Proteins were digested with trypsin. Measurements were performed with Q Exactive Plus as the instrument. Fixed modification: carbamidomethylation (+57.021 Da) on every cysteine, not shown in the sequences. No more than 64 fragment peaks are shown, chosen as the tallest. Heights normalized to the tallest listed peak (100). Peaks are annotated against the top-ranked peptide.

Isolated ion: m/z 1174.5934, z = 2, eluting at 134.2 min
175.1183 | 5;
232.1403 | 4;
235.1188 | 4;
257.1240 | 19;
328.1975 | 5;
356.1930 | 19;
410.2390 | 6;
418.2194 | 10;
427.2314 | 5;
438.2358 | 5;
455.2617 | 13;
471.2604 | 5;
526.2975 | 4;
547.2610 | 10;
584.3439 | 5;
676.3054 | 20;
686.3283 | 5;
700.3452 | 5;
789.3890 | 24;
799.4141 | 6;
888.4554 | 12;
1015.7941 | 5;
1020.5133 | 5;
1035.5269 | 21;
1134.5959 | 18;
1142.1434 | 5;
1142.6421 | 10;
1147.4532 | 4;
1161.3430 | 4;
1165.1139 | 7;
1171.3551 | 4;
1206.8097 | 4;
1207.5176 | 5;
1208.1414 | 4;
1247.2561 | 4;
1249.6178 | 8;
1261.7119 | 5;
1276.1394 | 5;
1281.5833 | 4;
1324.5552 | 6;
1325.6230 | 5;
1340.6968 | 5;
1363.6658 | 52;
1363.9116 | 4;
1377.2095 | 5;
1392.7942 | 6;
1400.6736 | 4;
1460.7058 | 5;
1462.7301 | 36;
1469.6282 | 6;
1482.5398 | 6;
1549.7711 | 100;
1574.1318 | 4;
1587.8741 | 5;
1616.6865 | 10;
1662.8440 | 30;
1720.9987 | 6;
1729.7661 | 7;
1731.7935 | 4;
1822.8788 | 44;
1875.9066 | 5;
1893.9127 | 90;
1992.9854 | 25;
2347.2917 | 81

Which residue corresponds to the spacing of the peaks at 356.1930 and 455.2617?
The distance between the peaks is 99.0687, which fits the residue mass of valine (V), 99.0684.

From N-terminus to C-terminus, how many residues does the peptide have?
It has 21 residues.

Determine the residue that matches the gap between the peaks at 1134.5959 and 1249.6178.
The peaks are 115.0219 apart, matching aspartate (D) with residue mass 115.0269.

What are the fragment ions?
y1 175.12; y2 232.14; b3 257.12; a4 328.20; b4 356.19; y3 418.22; b5-NH3 438.24; b5 455.26; b6 526.30; y4 547.26; y5 676.31; b7 686.33; y6 789.39; b8 799.41; y7 888.46; y8 1035.53; y9 1134.60; y10 1249.62; y11 1363.67; b14 1460.71; y12 1462.73; y13 1549.77; y14 1662.84; y15 1822.88; y16-H2O 1875.91; y16 1893.91; y17 1992.99

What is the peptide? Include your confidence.
GAQVVACLSVNDVFVIEEWGR 99%

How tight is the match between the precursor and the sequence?
The expected m/z is 1174.5888, making the error +3.9 ppm.

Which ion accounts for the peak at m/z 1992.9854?
Assignment for m/z 1992.9854: y17, i.e. the last 17 residues (VACLSVNDVFVIEEWGR), charge 1+.